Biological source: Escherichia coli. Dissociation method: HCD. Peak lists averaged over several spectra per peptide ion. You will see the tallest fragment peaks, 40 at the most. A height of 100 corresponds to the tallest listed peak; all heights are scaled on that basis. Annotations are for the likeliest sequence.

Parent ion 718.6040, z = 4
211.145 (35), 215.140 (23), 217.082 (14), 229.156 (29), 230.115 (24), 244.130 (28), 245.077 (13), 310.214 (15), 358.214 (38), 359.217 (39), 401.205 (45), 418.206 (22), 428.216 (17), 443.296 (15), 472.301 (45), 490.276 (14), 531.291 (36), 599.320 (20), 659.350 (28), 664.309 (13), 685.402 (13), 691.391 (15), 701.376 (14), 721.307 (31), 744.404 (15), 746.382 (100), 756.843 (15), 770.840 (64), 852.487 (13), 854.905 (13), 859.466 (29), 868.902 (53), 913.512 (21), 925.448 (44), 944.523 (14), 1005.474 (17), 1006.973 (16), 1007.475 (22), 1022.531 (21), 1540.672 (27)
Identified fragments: 746.38 -> y6, 770.84 -> b14++, 868.90 -> b16++, 925.45 -> b17++, 531.29 -> y4, 721.31 -> b13++, 859.47 -> y7, 659.35 -> y5, 1540.67 -> b14, 1007.48 -> b18++ M+1, 418.21 -> y3, 1022.53 -> y8, 1006.97 -> b18++, 310.21 -> int(PVI), 217.08 -> a2, 245.08 -> b2
Shortlist:
- DEATDGEIREMHGVPVIYLSQLNER - 90%
Modified residues: none | Formula: C122H195N35O43S | Monoisotopic mass: 2870.3869 Da | Intensity explained: 50% | Backbone bonds with an ion: 10 of 24 | Protein match: UDP-N-acetylmuramoyl-L-alanyl-D-glutamate--2,6-diaminopimelate ligase (murE, P22188) | Taxon: Escherichia coli